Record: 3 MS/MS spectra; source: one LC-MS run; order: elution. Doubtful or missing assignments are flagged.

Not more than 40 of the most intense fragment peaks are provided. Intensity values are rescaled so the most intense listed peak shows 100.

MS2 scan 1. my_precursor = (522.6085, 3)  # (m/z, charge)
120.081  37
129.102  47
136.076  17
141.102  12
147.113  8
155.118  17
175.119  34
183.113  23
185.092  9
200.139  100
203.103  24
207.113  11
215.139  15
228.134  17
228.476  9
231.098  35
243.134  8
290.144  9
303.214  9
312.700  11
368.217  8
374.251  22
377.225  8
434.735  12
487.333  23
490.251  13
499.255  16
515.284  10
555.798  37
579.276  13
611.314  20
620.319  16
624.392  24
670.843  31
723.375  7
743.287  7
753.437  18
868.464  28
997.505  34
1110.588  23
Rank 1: NLGINGEDMSKFLK - 50%
Assigned peaks:
Imm-F 120.081
y1-H2O 129.102
y1 147.113
a2 200.139
b2 228.134
y6-H2O++ 368.217
y6++ 377.225
y7++ 434.735
y8-H2O++ 490.251
y8++ 499.255
y6 753.437
y7 868.464
y8 997.505

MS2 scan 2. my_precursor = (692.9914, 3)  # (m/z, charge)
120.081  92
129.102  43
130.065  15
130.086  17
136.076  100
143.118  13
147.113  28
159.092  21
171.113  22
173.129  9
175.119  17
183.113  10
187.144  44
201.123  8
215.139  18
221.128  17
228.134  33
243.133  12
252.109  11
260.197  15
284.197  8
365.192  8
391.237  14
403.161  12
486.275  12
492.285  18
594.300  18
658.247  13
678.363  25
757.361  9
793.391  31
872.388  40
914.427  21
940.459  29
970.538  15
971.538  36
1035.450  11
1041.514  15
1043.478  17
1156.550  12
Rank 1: unknown

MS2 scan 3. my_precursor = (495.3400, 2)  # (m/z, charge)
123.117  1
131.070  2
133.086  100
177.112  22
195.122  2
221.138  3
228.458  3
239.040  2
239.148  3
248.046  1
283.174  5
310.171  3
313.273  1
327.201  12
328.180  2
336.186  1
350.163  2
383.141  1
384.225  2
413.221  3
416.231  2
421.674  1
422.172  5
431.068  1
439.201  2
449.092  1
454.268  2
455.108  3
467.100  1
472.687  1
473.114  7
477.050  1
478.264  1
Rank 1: unknown

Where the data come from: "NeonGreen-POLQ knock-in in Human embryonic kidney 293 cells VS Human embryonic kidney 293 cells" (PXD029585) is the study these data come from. Taxon: Homo sapiens. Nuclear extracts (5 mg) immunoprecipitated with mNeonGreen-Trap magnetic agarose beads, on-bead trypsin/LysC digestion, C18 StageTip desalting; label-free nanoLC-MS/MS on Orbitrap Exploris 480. The sample: strain: HEK-293T; material: nuclear extract; extract: mNeonGreen-Trap immunoprecipitation. The digest was prepared with trypsin. For these measurements the instrument was Orbitrap Exploris 480 and fragmentation was done by HCD.